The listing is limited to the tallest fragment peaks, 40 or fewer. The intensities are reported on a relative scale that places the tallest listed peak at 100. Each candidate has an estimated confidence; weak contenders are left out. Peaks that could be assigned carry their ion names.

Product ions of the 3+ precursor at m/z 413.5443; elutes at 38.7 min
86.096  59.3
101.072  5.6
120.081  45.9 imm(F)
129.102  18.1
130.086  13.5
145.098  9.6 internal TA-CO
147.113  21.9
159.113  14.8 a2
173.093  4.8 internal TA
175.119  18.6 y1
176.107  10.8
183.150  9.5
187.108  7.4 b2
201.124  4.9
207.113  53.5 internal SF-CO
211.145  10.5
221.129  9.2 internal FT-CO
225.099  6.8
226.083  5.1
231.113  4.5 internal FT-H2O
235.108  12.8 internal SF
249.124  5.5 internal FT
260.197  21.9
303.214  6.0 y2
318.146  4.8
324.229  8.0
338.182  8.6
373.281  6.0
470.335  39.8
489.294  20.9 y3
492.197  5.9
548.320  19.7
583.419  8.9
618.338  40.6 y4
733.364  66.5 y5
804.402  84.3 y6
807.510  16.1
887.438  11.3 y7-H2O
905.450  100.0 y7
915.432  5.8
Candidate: VSFTADEWKR, probability 0.99
Chemical formula: C56H83N15O17
Monoisotopic mass: 1237.6091 Da
Mass error: +1.6 ppm
Precursor neutral mass: 1237.611 Da

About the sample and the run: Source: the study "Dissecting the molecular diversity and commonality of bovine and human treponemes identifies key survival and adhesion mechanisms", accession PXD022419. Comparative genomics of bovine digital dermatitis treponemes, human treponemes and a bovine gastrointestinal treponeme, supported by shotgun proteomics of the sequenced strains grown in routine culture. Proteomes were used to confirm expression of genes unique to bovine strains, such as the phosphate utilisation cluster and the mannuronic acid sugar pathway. The sample: organism: Treponema phagedenis; material: cell pellet. The sample was digested using trypsin. Recorded on Q Exactive.